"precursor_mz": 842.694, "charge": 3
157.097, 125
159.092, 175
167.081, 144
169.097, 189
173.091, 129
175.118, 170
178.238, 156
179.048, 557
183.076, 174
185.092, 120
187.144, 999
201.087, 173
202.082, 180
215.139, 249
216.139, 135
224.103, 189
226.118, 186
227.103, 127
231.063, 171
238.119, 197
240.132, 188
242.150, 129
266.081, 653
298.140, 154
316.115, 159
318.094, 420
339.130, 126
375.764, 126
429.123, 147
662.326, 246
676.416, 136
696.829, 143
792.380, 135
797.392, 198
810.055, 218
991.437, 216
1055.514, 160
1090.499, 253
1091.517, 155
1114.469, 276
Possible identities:
* TLSQSSESGTLPS(+79.97)GPPGHTMEVSC(+57.02): 35%
* TLSQSSESGT(+79.97)LPSGPPGHTMEVSC(+57.02): 5%
* something unlisted: 60%
Interpreted peaks for the first candidate: 179.048 is y1 | 187.144 is a2 | 215.139 is b2 | 266.081 is y2 | 1091.517 is b11 | 1114.469 is y10

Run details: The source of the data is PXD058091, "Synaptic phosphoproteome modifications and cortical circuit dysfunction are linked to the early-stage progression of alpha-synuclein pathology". Biological source: Mus musculus. Experimental condition: strain: C57; material: sensorimotor cortex homogenate; treatment: monomeric alpha-synuclein (control); time: 3 months post-injection; extract: phosphopeptide enrichment (PolyMAC). Cleaved with trypsin. Setup: Orbitrap Fusion Lumos, HCD.